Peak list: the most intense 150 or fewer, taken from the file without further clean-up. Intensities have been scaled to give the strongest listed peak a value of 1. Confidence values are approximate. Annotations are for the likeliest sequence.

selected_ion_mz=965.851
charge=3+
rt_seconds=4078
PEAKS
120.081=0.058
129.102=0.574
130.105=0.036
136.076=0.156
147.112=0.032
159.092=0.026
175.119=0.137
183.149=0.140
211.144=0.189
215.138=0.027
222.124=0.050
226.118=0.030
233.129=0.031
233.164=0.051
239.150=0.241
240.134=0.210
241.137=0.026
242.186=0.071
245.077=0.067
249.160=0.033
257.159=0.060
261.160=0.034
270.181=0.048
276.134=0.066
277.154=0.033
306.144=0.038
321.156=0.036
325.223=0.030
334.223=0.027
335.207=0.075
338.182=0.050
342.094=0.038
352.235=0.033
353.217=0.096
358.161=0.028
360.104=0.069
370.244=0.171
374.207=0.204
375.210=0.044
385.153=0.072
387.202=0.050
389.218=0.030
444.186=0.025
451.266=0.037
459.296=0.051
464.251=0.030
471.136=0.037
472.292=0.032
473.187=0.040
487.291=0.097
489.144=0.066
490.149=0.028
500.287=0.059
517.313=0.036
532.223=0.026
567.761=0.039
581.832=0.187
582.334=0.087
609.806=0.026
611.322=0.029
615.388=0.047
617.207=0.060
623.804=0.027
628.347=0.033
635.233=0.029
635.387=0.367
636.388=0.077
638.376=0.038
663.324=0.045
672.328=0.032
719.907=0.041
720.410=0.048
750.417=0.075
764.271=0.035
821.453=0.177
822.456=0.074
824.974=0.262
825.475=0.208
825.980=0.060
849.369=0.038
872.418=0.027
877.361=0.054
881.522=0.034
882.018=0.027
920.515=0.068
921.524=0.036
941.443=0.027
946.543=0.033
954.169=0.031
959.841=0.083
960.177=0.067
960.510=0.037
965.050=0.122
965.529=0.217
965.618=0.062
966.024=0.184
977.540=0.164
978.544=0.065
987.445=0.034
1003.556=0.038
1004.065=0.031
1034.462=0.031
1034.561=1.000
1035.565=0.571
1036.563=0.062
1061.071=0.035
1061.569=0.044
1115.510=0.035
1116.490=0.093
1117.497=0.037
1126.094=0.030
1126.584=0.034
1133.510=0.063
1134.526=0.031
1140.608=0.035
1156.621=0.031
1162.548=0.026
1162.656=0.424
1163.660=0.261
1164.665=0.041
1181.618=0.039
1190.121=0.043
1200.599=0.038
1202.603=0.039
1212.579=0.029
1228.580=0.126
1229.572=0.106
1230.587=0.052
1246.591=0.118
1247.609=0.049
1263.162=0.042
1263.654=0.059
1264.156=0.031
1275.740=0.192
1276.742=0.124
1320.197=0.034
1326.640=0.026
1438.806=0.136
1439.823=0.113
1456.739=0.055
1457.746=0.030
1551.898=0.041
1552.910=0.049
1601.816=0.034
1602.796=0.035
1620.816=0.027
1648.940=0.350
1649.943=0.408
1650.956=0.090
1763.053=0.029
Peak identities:
120.081,b2-H2O^2
136.076,Y immonium
175.119,y1
183.149,internal-IP-CO
211.144,internal-IP
233.164,internal-LF-CO
239.150,b2-H2O
240.134,b2-NH3
241.137,b2-NH3 13C
242.186,internal-KL
245.077,internal-ED
249.160,internal-LY-CO
257.159,b2
261.160,internal-LF
276.134,internal-FQ
277.154,internal-LY
321.156,y2-NH3
338.182,y2
342.094,internal-EDD-H2O
352.235,b3-H2O
353.217,b3-NH3
358.161,internal-DEI
360.104,internal-EDD
370.244,b3
374.207,internal-PLY
375.210,internal-PLY 13C
389.218,internal-LFQ
451.266,y3
473.187,internal-DDEI
487.291,internal-IPLY
489.144,internal-EDDE
490.149,internal-EDDE 13C
500.287,b4-NH3
517.313,b4
581.832,y11^2
582.334,y11^2 13C
615.388,internal-PLYLK
623.804,b10^2
628.347,b5-NH3
635.387,y5
636.388,y5 13C
638.376,y12^2
663.324,b11-H2O^2
672.328,b11^2
719.907,y13^2
720.410,y13^2 13C
750.417,y6
821.453,y7
822.456,y7 13C
824.974,y15^2
825.475,y15^2 13C
825.980,y15^2 13C2
872.418,b7-NH3
881.522,y16^2
882.018,y16^2 13C
920.515,y8
921.524,y8 13C
959.841,p-NH3^3
960.177,p-NH3^3 13C
960.510,p-NH3^3 13C2
977.540,y9
978.544,y9 13C
987.445,b8-NH3
1003.556,y18^2
1004.065,y18^2 13C
1034.561,y10
1035.565,y10 13C
1036.563,y10 13C2
1061.071,y19^2
1061.569,y19^2 13C
1115.510,b9-H2O
1116.490,b9-NH3
1117.497,b9-NH3 13C
1133.510,b9
1162.656,y11
1163.660,y11 13C
1164.665,y11 13C2
1228.580,b10-H2O
1246.591,b10
1275.740,y12
1276.742,y12 13C
1438.806,y13
1456.739,b12
1457.746,b12 13C
1551.898,y14
1552.910,y14 13C
1648.940,y15
1649.943,y15 13C
1650.956,y15 13C2
Match: QKLFQEDDEIPLYLKGGVADALLYR at M+1
Probability correct: 90%
Mods: none
Backbone bonds with an ion: 20 of 24
Protein match: Cytochrome c oxidase subunit 7A2, mitochondrial (COX7A2, P14406)
Taxon: Homo sapiens
Order not shown by the fragments: Q1-K2, Q5-E6, D8-E9, A21-L22

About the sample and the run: Species of origin: Homo sapiens. Conditions of this sample: clinical group: histologically normal; time: fetal; material: ovary; extract: basic reversed-phase peptide fractionation; method: basic reversed-phase fractionation, LTQ Orbitrap Elite; fraction: 01. Protease for the digest: trypsin. Fragmented using HCD.